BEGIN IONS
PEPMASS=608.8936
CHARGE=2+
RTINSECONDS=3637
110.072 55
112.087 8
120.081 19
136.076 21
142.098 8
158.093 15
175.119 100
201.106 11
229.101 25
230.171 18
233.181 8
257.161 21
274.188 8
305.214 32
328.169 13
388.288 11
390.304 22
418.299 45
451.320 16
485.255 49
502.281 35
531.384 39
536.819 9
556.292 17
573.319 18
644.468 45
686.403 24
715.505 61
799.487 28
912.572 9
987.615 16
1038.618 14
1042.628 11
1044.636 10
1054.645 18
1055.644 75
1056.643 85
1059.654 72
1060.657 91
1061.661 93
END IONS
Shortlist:
- [TMTpro]-LILAPMVR (firm)
Mods: a TMTpro tag on the N-terminus
Molecular formula: C50[13C]7H102N12[15N]2O12S
Monoisotopic mass: 1215.7698 Da
Matched intensity: 48%
Bond coverage: 6 of 7
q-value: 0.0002
Protein match: tRNA-dihydrouridine(20) synthase [NAD(P)+]-like (Dus2, Q9D7B1)
Protein's organism: Mus musculus
Precursor neutral mass: 1215.773 Da
Residues the ladder does not order: P5-M6
Marked peaks:
- 175.119: y1 +R
- 274.188: y2 +V
- 502.281: y4 +PM
- 573.319: y5 +A
- 686.403: y6 +L
- 799.487: y7 +I
- 418.299: b1 +[TMTpro]-L
- 531.384: b2 +I
- 644.468: b3 +L
- 715.505: b4 +A
- 158.093: y1-NH3
- 257.161: y2-NH3
- 485.255: y4-NH3
- 556.292: y5-NH3
- 390.304: a1
- 201.106: int. PM-CO
- 229.101: int. PM
- 328.169: int. PMV
- 112.087: immonium R-NH3
- 305.214: intact tag

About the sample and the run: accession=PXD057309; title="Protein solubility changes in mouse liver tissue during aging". The sample material stems from Mus musculus. enzyme=trypsin. Instrument: Orbitrap Exploris 480, HCD.